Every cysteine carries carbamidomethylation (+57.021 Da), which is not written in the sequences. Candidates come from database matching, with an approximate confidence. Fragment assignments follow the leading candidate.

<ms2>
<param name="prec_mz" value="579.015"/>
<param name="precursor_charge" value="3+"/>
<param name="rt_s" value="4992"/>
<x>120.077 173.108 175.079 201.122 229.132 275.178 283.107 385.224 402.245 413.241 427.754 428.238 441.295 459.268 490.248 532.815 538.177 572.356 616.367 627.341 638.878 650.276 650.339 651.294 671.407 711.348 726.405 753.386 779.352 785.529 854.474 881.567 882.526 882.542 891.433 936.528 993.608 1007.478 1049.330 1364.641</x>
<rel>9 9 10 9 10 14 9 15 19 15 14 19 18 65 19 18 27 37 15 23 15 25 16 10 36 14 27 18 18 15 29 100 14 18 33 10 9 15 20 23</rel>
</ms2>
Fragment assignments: y3+ at 402.245; y4+ at 459.268; y5+ at 572.356; y6+ at 671.407; y8+ at 881.567; b6+ at 627.341; b7+ at 726.405; b8+ at 854.474; b10++ at 532.815; b12++ at 638.878; y3-NH3+ at 385.224
Ranking: {"VKNEGVVQPIVLGLNR": "very likely"}
Mods: none; Elemental formula: C77H135N23O22; Backbone bonds with an ion: 7 of 15; Species: Fasciola hepatica; Observed mass: 1734.023 Da; Order taken from the database: V1-V6, P9-I10, L14-R16

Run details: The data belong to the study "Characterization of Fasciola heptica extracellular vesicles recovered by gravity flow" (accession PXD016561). The specimen is from Fasciola hepatica. The sample: material: extracellular vesicles from excretory-secretory products; time: adult stage, 5 h culture; extract: gravity flow dialysis isolation. Digest: trypsin.